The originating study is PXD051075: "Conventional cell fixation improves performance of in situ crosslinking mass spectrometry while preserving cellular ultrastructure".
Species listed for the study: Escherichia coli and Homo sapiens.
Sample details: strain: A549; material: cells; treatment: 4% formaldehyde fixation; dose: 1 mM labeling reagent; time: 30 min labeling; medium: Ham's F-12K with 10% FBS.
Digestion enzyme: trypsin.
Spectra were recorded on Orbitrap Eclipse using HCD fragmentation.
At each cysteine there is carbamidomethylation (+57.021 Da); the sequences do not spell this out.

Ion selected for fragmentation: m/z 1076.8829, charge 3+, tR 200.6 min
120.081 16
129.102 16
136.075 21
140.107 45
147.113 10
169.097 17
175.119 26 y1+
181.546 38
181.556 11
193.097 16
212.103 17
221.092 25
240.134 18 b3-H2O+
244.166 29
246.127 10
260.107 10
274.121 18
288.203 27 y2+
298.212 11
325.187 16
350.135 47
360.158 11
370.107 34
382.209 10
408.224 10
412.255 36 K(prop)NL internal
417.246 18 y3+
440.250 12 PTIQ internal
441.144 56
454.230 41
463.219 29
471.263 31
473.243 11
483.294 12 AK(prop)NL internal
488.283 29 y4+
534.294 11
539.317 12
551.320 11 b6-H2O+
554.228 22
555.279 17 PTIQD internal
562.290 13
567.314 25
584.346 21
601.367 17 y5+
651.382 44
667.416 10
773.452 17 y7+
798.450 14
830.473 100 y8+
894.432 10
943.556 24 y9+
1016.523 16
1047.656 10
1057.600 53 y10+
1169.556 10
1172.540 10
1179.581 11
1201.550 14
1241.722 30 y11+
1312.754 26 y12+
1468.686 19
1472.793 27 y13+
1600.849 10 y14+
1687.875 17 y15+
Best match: ASVPTIQDQASAMQLSQCAK(prop)NLGTALAELR [40%]; alternatively none of these [60%]
Precursor neutral mass: 3227.627 Da